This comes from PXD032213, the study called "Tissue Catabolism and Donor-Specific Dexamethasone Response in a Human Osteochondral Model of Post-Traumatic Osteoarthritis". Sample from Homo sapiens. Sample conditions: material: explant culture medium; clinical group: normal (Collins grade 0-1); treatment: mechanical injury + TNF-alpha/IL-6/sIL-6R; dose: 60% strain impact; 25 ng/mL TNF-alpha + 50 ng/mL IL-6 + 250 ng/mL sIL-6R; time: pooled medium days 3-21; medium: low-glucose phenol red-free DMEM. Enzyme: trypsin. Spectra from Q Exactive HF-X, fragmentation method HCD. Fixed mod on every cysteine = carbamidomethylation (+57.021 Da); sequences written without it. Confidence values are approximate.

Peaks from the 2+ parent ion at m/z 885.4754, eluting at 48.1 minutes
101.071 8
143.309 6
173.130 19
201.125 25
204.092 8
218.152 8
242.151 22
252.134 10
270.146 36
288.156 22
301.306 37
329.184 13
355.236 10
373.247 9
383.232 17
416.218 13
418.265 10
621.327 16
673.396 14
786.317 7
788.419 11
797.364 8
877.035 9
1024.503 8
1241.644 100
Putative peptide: LSSLQPGALDDVENLAK
Est. probability: 0.90
Could also be: -
Modifications: none | Monoisotopic mass: 1768.9207 Da | Source protein: Chondroadherin (CHAD, O15335) | Residues: 183-199 | Precursor neutral mass: 1768.936 Da | Order taken from the database: L1-S2, L4-Q5, P6-D10, V12-L15, A16-K17
Explained peaks: 101.071: Imm-Q, 173.130: a2+, 201.125: b2+, 218.152: y2+, 242.151: int(LQ), 270.146: b3-H2O+, 288.156: b3+, 329.184: int(SLQ), 383.232: b4-H2O+, 416.218: int(SSLQ), 621.327: y12++, 673.396: y6+, 788.419: y7+, 1241.644: y12+